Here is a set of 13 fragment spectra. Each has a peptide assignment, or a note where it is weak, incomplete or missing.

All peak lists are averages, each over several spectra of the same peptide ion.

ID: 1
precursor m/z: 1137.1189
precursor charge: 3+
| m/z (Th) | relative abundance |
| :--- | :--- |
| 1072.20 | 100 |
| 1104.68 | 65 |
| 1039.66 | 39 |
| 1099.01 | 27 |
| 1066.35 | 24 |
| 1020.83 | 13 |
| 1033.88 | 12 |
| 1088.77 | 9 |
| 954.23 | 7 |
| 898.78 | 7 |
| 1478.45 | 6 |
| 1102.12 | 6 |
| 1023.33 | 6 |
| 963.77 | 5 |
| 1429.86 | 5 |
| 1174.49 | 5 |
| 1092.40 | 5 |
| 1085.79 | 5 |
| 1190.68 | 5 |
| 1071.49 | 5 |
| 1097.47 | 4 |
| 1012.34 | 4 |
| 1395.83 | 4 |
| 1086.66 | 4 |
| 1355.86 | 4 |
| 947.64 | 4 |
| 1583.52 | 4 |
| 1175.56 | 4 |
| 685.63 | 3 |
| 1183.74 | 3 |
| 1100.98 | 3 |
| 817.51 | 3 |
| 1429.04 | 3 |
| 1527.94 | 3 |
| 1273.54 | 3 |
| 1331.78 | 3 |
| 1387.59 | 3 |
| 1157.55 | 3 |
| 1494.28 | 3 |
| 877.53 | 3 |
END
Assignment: LNEFES[Phospho]DEDIDELS[Phospho]ES[Phospho]KEDKDDDVLIK (90%)
Chemical formula: C133H212N31O67P3 | Explained intensity: 21% | Bond coverage: 2 of 26 | Residues the ladder does not order: L1-D11, E12-I26
Annotated peaks:
1387.59: b11+
1088.77: b26+++
1020.83: y17-H3PO4++
1104.68: parent-H3PO4+++

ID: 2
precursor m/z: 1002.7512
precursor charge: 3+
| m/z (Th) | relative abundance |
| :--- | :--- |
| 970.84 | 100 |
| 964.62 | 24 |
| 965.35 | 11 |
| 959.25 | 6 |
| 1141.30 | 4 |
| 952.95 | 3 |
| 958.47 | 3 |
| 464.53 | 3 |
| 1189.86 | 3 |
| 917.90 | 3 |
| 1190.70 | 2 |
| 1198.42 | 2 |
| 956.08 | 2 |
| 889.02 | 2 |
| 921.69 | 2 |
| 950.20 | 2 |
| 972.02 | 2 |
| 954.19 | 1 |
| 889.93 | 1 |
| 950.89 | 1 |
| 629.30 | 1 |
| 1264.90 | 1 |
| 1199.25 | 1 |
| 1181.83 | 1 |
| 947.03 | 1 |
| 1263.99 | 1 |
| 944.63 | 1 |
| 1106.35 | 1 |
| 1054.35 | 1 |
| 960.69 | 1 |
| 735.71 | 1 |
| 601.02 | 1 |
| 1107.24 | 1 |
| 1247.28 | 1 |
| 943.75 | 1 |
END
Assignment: GTSHMDSSSNQTS[Phospho]HGVISADEGRGEHSR (35%); else GTSHMDSSSNQT[Phospho]SHGVISADEGRGEHSR (25%); else GTSHMDSSSNQTSHGVIS[Phospho]ADEGRGEHSR (10%); else GTSHMDS[Phospho]SSNQTSHGVISADEGRGEHSR (5%)
Annotated peaks (best match):
464.53: y8++
1189.86: y22++
952.95: y18-H3PO4++

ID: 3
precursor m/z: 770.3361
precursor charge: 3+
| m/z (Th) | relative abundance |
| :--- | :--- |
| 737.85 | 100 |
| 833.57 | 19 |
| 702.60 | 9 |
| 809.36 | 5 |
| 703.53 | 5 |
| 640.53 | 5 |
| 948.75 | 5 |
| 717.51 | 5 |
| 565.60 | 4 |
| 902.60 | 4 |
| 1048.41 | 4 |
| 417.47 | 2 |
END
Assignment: REDS[Phospho]NMYADQSVMAENIKK (25%); else REDSNMYADQS[Phospho]VMAENIKK (25%); else REDSNMY[Phospho]ADQSVMAENIKK (10%)
Annotated peaks (best match):
702.60: y6+
833.57: y7+
640.53: b11-H3PO4++
737.85: parent-H3PO4+++
703.53: y6+ M+1

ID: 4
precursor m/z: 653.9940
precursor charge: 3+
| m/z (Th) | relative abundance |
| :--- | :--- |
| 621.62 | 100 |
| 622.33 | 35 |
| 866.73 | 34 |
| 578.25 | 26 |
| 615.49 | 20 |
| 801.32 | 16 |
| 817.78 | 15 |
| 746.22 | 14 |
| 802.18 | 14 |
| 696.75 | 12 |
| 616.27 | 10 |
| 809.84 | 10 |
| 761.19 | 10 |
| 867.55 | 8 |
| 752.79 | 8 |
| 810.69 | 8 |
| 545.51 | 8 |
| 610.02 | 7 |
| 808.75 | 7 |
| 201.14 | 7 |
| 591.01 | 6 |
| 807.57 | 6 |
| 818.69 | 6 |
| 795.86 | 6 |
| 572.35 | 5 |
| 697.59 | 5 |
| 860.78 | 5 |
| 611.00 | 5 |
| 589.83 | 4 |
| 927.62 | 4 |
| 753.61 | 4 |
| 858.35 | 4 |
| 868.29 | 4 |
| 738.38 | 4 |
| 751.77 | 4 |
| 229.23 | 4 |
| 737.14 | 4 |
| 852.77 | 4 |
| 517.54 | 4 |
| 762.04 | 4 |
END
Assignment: DIIQVDKDKS[Phospho]FTLTEK (70%); else DIIQVDKDKSFT[Phospho]LTEK (15%); else DIIQVDKDKSFTLT[Phospho]EK (10%)
Annotated peaks (best match):
738.38: y6+
517.54: y8++
746.22: y12++
809.84: y13++
866.73: y14++
578.25: y14+++
229.23: b2+
927.62: b8+
807.57: y7-H3PO4+
589.83: y10-H3PO4++
761.19: y13-H3PO4++
817.78: y14-H3PO4++
858.35: b15-H3PO4++
201.14: a2+
696.75: y11++ or y12-H3PO4++
801.32: y13-H2O++ or y13-NH3++
621.62: parent-H3PO4+++

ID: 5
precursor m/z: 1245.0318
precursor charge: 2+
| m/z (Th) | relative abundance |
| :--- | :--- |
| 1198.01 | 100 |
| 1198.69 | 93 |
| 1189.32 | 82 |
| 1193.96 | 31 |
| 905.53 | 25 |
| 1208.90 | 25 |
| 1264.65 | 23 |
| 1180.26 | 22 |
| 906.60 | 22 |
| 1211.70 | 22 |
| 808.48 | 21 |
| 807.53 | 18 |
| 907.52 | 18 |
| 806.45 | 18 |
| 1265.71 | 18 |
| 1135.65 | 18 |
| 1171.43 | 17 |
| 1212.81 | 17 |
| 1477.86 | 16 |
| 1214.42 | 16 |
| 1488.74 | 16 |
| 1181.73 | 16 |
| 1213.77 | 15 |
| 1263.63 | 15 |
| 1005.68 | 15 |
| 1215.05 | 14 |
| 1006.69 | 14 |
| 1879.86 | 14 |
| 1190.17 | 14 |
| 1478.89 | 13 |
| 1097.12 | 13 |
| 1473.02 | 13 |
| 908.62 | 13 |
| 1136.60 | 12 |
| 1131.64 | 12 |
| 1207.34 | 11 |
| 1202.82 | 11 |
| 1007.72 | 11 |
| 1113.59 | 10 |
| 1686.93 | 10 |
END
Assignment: NSNTVDSS[Phospho]ENVEEVVDNLTSEK (15%); else NSNTVDS[Phospho]SENVEEVVDNLTSEK (15%); else NS[Phospho]NTVDSSENVEEVVDNLTSEK (10%); else NSNT[Phospho]VDSSENVEEVVDNLTSEK (10%)
Annotated peaks (best match):
806.45: y7+
905.53: y8+
1135.65: y20-H2O++

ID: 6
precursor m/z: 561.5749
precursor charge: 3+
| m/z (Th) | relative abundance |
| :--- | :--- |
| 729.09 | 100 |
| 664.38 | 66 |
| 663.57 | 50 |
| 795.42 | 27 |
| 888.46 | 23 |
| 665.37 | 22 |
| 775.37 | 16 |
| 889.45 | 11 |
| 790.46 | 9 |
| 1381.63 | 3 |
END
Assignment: KMS[Phospho]FSNLMDMDKR (55%); else KMSFS[Phospho]NLMDMDKR (35%)
Annotated peaks (best match):
664.38: y5+
795.42: y6+
775.37: b6+
888.46: b7+
663.57: y11-H3PO4++
729.09: y12-H3PO4++
790.46: b7-H3PO4+
665.37: y5+ M+1
889.45: b7+ M+1

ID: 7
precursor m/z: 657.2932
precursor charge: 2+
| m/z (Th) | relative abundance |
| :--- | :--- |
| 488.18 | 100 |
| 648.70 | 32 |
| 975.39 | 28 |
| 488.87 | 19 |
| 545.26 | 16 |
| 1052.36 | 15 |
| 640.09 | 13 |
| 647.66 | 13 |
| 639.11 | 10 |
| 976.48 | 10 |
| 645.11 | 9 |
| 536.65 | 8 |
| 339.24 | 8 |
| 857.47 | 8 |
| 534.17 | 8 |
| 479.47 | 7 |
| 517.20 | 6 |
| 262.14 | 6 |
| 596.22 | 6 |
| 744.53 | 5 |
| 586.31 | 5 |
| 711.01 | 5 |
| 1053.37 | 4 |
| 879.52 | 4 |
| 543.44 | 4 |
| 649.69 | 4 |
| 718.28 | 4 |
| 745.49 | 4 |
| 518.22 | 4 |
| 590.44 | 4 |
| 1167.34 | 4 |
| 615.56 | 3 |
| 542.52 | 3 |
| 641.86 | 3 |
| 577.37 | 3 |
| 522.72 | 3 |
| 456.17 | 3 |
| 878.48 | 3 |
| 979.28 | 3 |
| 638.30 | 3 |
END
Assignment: Q[Gln->pyro-Glu]INPC[Carbamidomethyl]DNNIDK (99%)
Chemical formula: C53H84N16O21S | Explained intensity: 60% | Bond coverage: 6 of 10 | Residues the ladder does not order: Q1-I2, D6-I9
Annotated peaks:
262.14: y2+
718.28: y6+
878.48: y7+
975.39: y8+
488.18: y8++
545.26: y9++
339.24: b3+
596.22: b5+
1052.36: b9+
1167.34: b10+
586.31: y5-NH3+
648.70: parent-H2O++
976.48: y8+ M+1
1053.37: b9+ M+1

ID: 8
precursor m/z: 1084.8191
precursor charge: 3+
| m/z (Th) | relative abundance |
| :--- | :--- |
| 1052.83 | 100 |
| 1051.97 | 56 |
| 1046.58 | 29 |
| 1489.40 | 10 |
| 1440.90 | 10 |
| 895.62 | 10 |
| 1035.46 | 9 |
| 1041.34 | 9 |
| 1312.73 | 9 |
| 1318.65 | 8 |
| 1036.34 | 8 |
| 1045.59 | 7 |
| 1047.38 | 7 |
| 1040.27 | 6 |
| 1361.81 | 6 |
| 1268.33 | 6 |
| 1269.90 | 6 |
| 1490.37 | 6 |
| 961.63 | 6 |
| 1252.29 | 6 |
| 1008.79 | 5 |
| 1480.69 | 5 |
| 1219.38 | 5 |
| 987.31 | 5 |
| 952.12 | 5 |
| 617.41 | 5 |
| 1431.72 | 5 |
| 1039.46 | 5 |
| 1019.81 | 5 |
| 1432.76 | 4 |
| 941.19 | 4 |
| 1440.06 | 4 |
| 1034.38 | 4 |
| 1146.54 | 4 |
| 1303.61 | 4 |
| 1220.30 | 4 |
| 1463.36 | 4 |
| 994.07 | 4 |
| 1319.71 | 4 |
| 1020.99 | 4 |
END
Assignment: S[Phospho]SEEVGEHTNSIINEDINKDQTDIIDEK (25%); else SS[Phospho]EEVGEHTNSIINEDINKDQTDIIDEK (20%); else SSEEVGEHTNS[Phospho]IINEDINKDQTDIIDEK (20%); else SSEEVGEHT[Phospho]NSIINEDINKDQTDIIDEK (20%)
Annotated peaks (best match):
617.41: y5+
961.63: y8+
1318.65: y11+
895.62: y15++
952.12: y16++
1008.79: y17++
1146.54: b20++
1489.40: b26++
1040.27: b19-H3PO4++
1269.90: b23-H3PO4++
1440.06: b26-H3PO4++
1319.71: y11+ M+1

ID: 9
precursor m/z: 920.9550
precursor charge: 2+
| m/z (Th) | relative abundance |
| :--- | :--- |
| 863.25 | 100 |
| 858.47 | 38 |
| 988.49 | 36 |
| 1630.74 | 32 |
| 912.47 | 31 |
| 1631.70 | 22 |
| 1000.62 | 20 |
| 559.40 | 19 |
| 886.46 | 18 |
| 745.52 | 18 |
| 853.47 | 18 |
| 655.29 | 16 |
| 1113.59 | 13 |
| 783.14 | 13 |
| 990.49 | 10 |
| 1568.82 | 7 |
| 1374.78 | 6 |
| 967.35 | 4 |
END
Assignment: LPPC[Carbamidomethyl]YIINSGS[Phospho]LSIAR (35%); else LPPC[Carbamidomethyl]YIINS[Phospho]GSLSIAR (35%); else LPPC[Carbamidomethyl]YIINSGSLS[Phospho]IAR (15%)
Annotated peaks (best match):
559.40: y5+
783.14: y7+
1630.74: y14+
853.47: y8-NH3+
886.46: y9-H3PO4+
967.35: y9-NH3+
1568.82: b15-H3PO4+
1631.70: y14+ M+1

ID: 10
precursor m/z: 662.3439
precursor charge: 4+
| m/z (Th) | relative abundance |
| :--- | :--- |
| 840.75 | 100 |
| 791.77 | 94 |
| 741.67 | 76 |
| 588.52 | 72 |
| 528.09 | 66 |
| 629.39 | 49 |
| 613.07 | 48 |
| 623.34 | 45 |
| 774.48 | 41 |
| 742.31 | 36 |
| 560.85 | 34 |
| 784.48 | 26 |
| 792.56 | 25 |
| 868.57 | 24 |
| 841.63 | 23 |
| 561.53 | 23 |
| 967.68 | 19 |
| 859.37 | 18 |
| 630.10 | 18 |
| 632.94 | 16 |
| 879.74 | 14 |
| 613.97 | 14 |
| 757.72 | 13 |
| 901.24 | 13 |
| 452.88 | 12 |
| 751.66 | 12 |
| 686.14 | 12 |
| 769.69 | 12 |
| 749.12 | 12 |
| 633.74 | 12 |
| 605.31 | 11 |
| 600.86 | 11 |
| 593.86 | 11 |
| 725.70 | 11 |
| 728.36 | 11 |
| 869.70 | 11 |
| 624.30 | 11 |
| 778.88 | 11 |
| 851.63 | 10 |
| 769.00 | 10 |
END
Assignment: VVKPDETVVPEVKDGY[Phospho]SVIHLSR (35%); else VVKPDETVVPEVKDGYSVIHLS[Phospho]R (30%); else VVKPDETVVPEVKDGYS[Phospho]VIHLSR (25%)
Annotated peaks (best match):
791.77: y13++
840.75: y14++
560.85: y14+++
593.86: y15+++
774.48: y20+++
868.57: b8+
967.68: b9+
588.52: b11-H2O++
869.70: b8+ M+1

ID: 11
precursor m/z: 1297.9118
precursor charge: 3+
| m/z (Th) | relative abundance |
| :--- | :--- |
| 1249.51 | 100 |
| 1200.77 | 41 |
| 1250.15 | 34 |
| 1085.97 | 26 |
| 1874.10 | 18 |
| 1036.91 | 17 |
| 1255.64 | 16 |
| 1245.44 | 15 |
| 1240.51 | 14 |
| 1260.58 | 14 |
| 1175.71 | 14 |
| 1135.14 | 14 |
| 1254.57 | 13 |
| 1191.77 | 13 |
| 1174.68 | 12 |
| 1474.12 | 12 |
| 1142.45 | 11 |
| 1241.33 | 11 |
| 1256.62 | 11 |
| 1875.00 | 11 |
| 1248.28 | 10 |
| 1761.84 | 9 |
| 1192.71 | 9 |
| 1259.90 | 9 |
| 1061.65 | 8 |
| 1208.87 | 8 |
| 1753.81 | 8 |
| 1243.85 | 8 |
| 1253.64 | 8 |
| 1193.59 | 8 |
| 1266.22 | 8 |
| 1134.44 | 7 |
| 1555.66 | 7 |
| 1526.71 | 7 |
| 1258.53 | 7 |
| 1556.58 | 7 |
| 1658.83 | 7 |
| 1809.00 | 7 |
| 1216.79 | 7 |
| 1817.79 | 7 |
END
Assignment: T[Phospho]PMENPIYNFTSFDSNSAQNFTINNSNDFIQIK (20%); else TPMENPIYNFTSFDSNSAQNFTINNS[Phospho]NDFIQIK (10%); else TPMENPIYNFTS[Phospho]FDSNSAQNFTINNSNDFIQIK (5%); else TPMENPIYNFT[Phospho]SFDSNSAQNFTINNSNDFIQIK (5%)
Annotated peaks (best match):
1174.68: y10-H2O+
1245.44: b22-H3PO4++
1243.85: b21++ or y22-H2O++

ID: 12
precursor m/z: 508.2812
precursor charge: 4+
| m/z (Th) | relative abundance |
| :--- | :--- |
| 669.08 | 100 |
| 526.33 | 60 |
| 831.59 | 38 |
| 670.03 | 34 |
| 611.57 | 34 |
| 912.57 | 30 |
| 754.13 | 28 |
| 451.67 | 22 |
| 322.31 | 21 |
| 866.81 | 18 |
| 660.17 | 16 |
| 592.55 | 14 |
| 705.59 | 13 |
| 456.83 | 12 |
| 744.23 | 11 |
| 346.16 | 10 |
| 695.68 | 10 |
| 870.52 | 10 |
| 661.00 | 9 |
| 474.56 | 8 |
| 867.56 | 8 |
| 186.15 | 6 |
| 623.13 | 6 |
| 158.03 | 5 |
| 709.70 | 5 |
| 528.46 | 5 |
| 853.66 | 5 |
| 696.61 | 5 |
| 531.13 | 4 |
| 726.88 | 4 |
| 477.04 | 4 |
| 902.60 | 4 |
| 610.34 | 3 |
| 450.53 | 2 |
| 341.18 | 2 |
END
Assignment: KGIGGIPADADKNTIKEFR (99%)
Chemical formula: C89H148N26O28 | Explained intensity: 45% | Bond coverage: 7 of 18 | Residues the ladder does not order: K1-G2, G4-I6, P7-A8, A10-I15, K16-E17, F18-R19
Annotated peaks:
322.31: y2+
611.57: y10++
669.08: y11++
866.81: y16++
186.15: b2+
526.33: b6+
726.88: b15++
744.23: y13-H2O++ or y13-NH3++

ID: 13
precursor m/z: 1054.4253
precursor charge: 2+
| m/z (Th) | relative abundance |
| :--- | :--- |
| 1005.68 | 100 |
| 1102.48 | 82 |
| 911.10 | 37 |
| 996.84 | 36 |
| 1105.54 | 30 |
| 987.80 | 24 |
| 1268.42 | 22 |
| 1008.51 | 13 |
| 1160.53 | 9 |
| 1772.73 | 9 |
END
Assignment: S[Phospho]HLSGYDYVGFTNSYFGN (20%); else SHLS[Phospho]GYDYVGFTNSYFGN (20%); else SHLSGY[Phospho]DYVGFTNSYFGN (10%); else SHLSGYDY[Phospho]VGFTNSYFGN (5%)
Annotated peaks (best match):
1105.54: y10+
1268.42: y11+
1102.48: b9+
911.10: b16-H3PO4++
1005.68: parent-H3PO4++

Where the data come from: The sample derives from Plasmodium falciparum. The experiment used CID for fragmentation. Fragment m/z values are accurate only to about 0.5.